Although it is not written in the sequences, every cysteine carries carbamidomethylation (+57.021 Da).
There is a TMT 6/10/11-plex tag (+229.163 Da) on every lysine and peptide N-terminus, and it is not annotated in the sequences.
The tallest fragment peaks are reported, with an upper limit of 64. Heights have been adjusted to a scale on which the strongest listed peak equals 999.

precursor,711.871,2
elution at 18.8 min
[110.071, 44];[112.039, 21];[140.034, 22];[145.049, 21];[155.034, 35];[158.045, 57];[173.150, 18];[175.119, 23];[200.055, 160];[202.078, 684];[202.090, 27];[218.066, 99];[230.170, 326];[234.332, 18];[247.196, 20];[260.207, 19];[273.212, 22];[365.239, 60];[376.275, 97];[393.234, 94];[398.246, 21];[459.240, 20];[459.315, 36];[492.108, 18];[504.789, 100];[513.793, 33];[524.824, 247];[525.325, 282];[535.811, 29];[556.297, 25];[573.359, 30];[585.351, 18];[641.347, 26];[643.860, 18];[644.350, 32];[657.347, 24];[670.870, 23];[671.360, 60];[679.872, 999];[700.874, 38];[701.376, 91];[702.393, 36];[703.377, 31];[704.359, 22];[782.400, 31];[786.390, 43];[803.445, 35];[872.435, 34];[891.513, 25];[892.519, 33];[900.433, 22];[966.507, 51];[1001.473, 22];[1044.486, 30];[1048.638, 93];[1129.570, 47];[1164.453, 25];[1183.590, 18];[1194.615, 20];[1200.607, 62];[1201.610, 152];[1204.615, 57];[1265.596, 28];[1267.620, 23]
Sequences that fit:
1) YYTENM[+15.9949]K - highly likely, 90%
Modified residues: oxidation on M6 | Calculated mass: 1421.7266 Da | Intensity explained: 38% | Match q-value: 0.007 | Measured neutral mass: 1421.727 Da | Order taken from the database: none
Assigned peaks: 376.275 (y1 +K); 393.234 (b1 +Y); 556.297 (b2 +Y); 657.347 (b3 +T); 786.390 (b4 +E); 900.433 (b5 +N); 459.315 (y2-CH4SO); 573.359 (y3-CH4SO); 803.445 (y5-CH4SO); 966.507 (y6-CH4SO); 365.239 (a1); 872.435 (a5); 679.872 (parent-CH4SO^2); 230.170 (tag ion)

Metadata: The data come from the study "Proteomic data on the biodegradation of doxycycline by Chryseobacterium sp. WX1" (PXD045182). Source species: Chryseobacterium sp. P567. Sample details: strain: WX1; material: cells; time: 24 h; medium: doxycycline degradation medium. Enzyme used for proteolysis: trypsin. Tandem mass spectra were obtained on Orbitrap Exploris 480 by means of HCD fragmentation.